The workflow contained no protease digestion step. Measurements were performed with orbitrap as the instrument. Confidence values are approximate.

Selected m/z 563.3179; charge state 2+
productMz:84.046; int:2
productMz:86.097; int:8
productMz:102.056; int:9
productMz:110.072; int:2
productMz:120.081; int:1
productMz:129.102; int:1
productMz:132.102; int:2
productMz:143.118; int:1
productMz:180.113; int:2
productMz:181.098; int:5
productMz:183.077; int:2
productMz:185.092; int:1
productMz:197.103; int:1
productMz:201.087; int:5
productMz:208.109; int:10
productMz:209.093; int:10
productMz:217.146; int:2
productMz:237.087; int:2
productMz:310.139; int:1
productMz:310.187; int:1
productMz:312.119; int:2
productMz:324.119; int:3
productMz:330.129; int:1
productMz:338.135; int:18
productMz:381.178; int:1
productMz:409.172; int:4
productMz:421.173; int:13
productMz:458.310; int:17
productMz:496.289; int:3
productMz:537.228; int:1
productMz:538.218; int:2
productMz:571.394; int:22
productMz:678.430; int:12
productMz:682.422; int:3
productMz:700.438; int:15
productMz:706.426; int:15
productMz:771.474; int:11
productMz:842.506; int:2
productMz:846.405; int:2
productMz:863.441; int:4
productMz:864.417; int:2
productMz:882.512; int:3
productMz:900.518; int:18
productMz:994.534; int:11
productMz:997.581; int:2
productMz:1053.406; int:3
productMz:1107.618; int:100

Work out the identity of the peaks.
[(132.102, "y1 +L"), (458.310, "y4 +GRL"), (571.394, "y5 +L"), (700.438, "y6 +E"), (771.474, "y7 +A"), (900.518, "y8 +E"), (994.534, "b9"), (682.422, "y6-H2O"), (882.512, "y8-H2O"), (208.109, "b2-H2O"), (209.093, "b2-NH3"), (338.135, "b3-NH3"), (409.172, "b4-NH3"), (537.228, "b5-H2O"), (538.218, "b5-NH3"), (863.441, "b8-H2O"), (864.417, "b8-NH3"), (183.077, "internal-EA-H2O"), (201.087, "internal-EA"), (312.119, "internal-EAE-H2O"), (330.129, "internal-EAE"), (84.046, "imm(E-H2O)"), (86.097, "imm(L/I)"), (102.056, "imm(E)")]

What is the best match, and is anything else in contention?
QPEAELGRLL
Confidence in the match: 0.99

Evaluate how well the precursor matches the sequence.
The error is +2.0 ppm relative to the theoretical m/z of 563.3168.

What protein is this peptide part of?
E3 ubiquitin-protein ligase RNF216 (RNF216, Q9NWF9), residues 198 to 207.